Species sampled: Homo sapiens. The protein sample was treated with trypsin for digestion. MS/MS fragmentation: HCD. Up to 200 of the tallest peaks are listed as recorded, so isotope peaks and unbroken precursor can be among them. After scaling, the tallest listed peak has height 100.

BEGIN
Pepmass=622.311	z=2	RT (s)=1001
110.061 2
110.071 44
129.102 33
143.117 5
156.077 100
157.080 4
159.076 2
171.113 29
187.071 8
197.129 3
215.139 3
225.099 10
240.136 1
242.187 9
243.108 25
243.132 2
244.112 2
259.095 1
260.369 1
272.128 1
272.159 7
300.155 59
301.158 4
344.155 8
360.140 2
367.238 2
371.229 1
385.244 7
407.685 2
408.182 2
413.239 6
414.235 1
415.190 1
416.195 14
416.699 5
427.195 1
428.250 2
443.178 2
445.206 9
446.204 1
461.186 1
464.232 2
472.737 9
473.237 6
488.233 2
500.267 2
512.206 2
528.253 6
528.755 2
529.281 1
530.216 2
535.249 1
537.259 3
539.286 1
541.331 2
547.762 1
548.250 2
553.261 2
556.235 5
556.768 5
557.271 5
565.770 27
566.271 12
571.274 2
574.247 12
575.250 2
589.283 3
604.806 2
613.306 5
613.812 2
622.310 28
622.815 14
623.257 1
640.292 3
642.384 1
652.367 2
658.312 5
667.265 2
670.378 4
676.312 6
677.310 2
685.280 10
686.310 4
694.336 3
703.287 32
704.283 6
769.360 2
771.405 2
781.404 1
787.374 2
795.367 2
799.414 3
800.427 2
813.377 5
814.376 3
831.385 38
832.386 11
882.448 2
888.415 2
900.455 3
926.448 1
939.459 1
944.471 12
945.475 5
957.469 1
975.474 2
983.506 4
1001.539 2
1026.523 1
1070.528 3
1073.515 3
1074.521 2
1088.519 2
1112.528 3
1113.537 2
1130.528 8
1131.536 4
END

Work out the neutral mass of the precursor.
By the relation M = (m/z − 1.00728) × 2, M is 1242.607 Da.

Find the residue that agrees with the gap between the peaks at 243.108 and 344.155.
The gap equals 101.047 and corresponds to threonine (T), which has a residue mass of 101.048.

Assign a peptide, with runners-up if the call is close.
* IGEIKEETTSH, probability 99%

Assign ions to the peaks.
- Imm-H, 110.071
- a2, 143.117
- y1, 156.077
- y1 iso1, 157.080
- internal GE-CO, 159.076
- b2, 171.113
- internal GE, 187.071
- internal EI-CO, 215.139
- y2-H2O, 225.099
- internal IK, 242.187
- y2, 243.108
- internal EI, 243.132
- y2 iso1, 244.112
- a3, 272.159
- b3, 300.155
- b3 iso1, 301.158
- y3, 344.155
- internal EET, 360.140
- internal EIK, 371.229
- a4, 385.244
- y7-NH3 2+, 407.685
- y7-NH3 2+ iso1, 408.182
- b4, 413.239
- y7 2+, 416.195
- y7 2+ iso1, 416.699
- y4-H2O, 427.195
- internal GEIK, 428.250
- y4, 445.206
- internal EETT, 461.186
- y8 2+, 472.737
- y8 2+ iso1, 473.237
- internal KEET, 488.233
- y9-H2O 2+, 528.253
- y9-H2O 2+ iso1, 528.755
- y9 2+, 537.259
- b5, 541.331
- y5-H2O, 556.235
- y10-H2O 2+, 556.768
- y10-H2O 2+ iso1, 557.271
- y10 2+, 565.770
- y10 2+ iso1, 566.271
- y5, 574.247
- y5 iso1, 575.250
- prec-H2O 2+, 613.306
- prec-H2O 2+ iso1, 613.812
- prec 2+, 622.310
- prec 2+ iso1, 622.815
- a6, 642.384
- b6-H2O, 652.367
- b6, 670.378
- y6-H2O, 685.280
- y6, 703.287
- b7-H2O, 781.404
- b7, 799.414
- y7-H2O, 813.377
- y7-H2O iso1, 814.376
- y7, 831.385
- y7 iso1, 832.386
- b8-H2O, 882.448
- y8-H2O, 926.448
- y8, 944.471
- y8 iso1, 945.475
- b9-H2O, 983.506
- b10-H2O, 1070.528
- y9, 1073.515
- y9 iso1, 1074.521
- y10-H2O, 1112.528
- y10-H2O iso1, 1113.537
- y10, 1130.528
- y10 iso1, 1131.536

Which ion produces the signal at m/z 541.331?
The ion b5 accounts for m/z 541.331: the first 5 residues (IGEIK), charge 1+.

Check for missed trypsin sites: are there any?
The sequence shows 1: after K5.

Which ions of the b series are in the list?
b2, b3, b4, b5, b6 and b7.

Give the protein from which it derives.
Isoform LMW of Kininogen-1 (KNG1, P01042-2), residues 393 to 403 (not unique: other genes encoding it, 1).